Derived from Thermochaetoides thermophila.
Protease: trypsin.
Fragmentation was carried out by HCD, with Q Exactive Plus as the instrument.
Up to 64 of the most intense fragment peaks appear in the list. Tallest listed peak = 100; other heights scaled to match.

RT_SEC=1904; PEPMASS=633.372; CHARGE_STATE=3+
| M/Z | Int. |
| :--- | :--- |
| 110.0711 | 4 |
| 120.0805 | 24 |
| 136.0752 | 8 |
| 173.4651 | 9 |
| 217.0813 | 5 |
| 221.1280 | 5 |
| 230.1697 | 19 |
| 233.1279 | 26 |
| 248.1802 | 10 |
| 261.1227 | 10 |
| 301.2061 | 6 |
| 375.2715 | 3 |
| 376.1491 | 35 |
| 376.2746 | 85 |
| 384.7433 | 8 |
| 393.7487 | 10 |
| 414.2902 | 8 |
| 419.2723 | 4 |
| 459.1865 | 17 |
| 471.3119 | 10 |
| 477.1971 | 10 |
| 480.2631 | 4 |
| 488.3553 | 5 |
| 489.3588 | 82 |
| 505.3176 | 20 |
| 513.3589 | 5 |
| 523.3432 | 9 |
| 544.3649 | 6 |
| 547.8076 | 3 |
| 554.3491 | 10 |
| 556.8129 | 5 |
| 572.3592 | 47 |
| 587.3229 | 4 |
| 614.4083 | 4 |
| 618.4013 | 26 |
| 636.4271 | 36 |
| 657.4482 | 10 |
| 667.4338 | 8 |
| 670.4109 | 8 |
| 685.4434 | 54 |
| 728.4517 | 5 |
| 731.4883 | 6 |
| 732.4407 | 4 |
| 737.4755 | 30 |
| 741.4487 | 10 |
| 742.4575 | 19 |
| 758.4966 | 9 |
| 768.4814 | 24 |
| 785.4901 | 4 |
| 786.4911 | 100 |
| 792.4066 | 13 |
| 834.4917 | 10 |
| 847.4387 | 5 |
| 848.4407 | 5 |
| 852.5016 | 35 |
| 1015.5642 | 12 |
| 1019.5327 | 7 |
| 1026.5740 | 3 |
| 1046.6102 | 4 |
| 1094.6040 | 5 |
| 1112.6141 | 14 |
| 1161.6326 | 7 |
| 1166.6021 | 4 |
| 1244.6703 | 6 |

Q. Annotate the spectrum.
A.
ion	m/z
y1 +K[TMT6plex]	376.2746
y2 +I	489.3588
y3 +F	636.4271
y4 +T	737.4755
y5 +D	852.5016
y6 +Y	1015.5642
y7 +P	1112.6141
y7(2+)	556.8129
b1 +[TMT6plex]-A	301.2061
b2 +L	414.2902
b3 +G	471.3119
b4 +T	572.3592
b5 +L	685.4434
b6 +T	786.4911
b8 +PY	1046.6102
b9 +D	1161.6326
y5-18	834.4917
y7-18	1094.6040
y7-18(2+)	547.8076
b4-18	554.3491
b5-18	667.4338
b6-18	768.4814
b10-18	1244.6703
a4	544.3649
a5	657.4482
a6	758.4966
internal DT	217.0813
internal PY-28	233.1279
internal PY	261.1227
internal PYD	376.1491
internal TPYD	477.1971
F immonium	120.0805
Y immonium	136.0752
whole tag	230.1697

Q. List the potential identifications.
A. [TMT6plex]-ALGTLTPYDTFIK[TMT6plex]
How sure: 0.99